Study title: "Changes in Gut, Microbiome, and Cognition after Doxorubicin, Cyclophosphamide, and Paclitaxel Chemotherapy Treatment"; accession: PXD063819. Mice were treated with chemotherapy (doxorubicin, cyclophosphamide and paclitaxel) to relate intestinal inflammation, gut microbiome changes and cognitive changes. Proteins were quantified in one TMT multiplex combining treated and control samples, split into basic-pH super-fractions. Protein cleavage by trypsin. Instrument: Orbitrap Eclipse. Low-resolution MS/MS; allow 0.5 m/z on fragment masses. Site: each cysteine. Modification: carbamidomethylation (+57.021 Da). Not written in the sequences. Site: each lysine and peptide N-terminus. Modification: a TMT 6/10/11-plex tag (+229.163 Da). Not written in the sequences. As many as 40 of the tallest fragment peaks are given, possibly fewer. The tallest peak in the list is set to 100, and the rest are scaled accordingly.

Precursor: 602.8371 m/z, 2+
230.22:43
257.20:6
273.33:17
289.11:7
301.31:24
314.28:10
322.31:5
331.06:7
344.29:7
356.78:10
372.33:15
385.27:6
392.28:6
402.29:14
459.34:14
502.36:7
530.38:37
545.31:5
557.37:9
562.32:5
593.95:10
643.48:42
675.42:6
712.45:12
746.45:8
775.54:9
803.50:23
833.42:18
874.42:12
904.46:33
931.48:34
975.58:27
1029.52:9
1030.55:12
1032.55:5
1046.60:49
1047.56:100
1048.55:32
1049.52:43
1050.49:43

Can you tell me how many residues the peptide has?
Length: 10 residues.

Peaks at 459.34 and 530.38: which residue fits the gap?
A residue mass of 71.04, that of alanine (A), matches the observed gap of 71.04.

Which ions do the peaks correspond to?
- y4, 402.29
- y5, 562.32
- y6, 675.42
- y7, 746.45
- y8, 833.42
- y9, 904.46
- b1, 301.31
- b2, 372.33
- b3, 459.34
- b4, 530.38
- b5, 643.48
- b6, 803.50
- b7, 874.42
- b8, 931.48
- b9, 1030.55
- y2-NH3, 257.20
- y3-NH3, 314.28
- y4-NH3, 385.27
- y5-NH3, 545.31
- a1, 273.33
- a2, 344.29
- a4, 502.36
- precursor-H2O^2+, 593.95

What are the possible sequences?
1. AASALCAGVR (confident)

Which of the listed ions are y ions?
y4, y5, y6, y7, y8 and y9.

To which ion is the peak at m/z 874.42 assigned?
You are looking at b7 at m/z 874.42, which corresponds to the first 7 residues (AASALCA), charge 1+.

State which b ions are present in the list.
b1, b2, b3, b4, b5, b6, b7, b8 and b9.

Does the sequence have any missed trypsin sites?
None were missed.